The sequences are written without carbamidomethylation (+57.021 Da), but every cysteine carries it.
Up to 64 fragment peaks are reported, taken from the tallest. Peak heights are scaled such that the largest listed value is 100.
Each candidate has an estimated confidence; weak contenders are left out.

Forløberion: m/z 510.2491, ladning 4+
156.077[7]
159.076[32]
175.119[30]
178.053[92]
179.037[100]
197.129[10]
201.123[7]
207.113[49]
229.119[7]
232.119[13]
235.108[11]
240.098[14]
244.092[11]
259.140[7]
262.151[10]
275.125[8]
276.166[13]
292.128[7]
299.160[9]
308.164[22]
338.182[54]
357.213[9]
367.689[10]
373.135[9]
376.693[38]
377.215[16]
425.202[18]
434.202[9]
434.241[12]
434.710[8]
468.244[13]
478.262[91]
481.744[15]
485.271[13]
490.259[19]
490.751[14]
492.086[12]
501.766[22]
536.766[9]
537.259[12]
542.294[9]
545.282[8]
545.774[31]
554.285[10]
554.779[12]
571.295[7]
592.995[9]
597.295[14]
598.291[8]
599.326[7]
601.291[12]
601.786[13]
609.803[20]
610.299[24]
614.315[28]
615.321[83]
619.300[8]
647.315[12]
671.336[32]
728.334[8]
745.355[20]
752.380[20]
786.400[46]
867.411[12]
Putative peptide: unassigned

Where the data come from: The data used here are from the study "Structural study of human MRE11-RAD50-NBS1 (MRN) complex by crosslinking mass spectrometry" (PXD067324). Biological source: Homo sapiens. Recorded for this sample: material: purified recombinant MRN complex with ATM and DNA; strain: Expi293F (expression host); treatment: BS3 crosslinking with 80 bp dsDNA, ATP and ATM; extract: in-gel trypsin digest. The proteins were cleaved with trypsin. Analysis was carried out on Orbitrap Exploris 480. Fragment peaks have been charge-reduced to 1+ wherever their charge could be determined.